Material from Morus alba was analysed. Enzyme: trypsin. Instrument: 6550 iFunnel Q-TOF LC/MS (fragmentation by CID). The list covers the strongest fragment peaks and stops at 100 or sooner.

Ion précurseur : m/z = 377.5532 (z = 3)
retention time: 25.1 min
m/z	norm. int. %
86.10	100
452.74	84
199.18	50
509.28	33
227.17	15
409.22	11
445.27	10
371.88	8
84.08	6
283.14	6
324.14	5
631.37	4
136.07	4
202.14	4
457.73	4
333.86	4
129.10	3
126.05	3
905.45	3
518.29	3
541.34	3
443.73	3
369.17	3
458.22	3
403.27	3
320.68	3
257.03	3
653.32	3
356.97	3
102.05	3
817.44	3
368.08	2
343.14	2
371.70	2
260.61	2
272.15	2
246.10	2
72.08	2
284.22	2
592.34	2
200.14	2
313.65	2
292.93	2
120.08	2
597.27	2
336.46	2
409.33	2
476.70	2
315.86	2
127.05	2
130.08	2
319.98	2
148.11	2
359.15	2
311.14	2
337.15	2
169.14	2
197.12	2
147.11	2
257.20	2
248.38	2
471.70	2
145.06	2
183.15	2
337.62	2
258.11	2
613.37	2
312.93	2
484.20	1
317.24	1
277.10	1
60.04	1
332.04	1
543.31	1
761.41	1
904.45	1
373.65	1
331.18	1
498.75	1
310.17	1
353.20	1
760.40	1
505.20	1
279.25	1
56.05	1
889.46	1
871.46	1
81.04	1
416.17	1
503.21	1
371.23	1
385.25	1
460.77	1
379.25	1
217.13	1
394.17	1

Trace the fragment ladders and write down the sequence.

The precursor at m/z 377.5532 with charge 3+ has a neutral mass of 1129.638 Da.

The y-ion series, read from the C-terminus, with a start of 19.018 (water plus a proton):
y1 147.11: +128.09 = K
y3 403.27: +256.16 = a gap, perhaps K + Q
y4 518.29: +115.02 = D
y5 631.37: +113.08 = L/I
y ion 817.44: +186.07 = a gap, perhaps W, or A + D, or E + G
Gap from the last y ion to MH+: 313.21 = a gap, not read here

b ions read from the N-terminal end; the starting point is a proton (1.007):
b2 227.17: +226.16 = a gap consistent with L/I + L/I
b4 371.23: +144.06 = a gap, perhaps G + S
b6 613.37: +242.14 = a gap, perhaps E + L/I, or K + N

The complement of y 817.44 lies 87.04 from b 227.17: S
The complement of y 817.44 lies 57.02 from b 371.23: G
The complement of y 631.37 lies 129.05 from b 371.23: E

Reading, N- to C-terminus: [226.16]SGELD[256.16]K (unresolved stretches are given as masses). L stands for leucine or isoleucine, which have the same mass.

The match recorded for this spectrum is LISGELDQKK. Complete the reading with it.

LI weighs 226.168, for the gap of 226.16.
QK weighs 256.154, for the gap of 256.16.
The whole peptide comes to 1129.634 Da, against 1129.638 measured.

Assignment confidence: confident, 99%
Explained peaks: 86.10 -> immonium L/I, 452.74 -> y8++, 199.18 -> a2+, 509.28 -> y9++, 227.17 -> b2+, 409.22 -> y7++, 371.88 -> p-NH3+++, 631.37 -> y5+, 202.14 -> y3++, 518.29 -> y4+, 443.73 -> y8-H2O++, 403.27 -> y3+, 817.44 -> y7+, 371.70 -> y6-H2O++, 147.11 -> y1+, 145.06 -> int(SG), 613.37 -> b6+, 371.23 -> b4+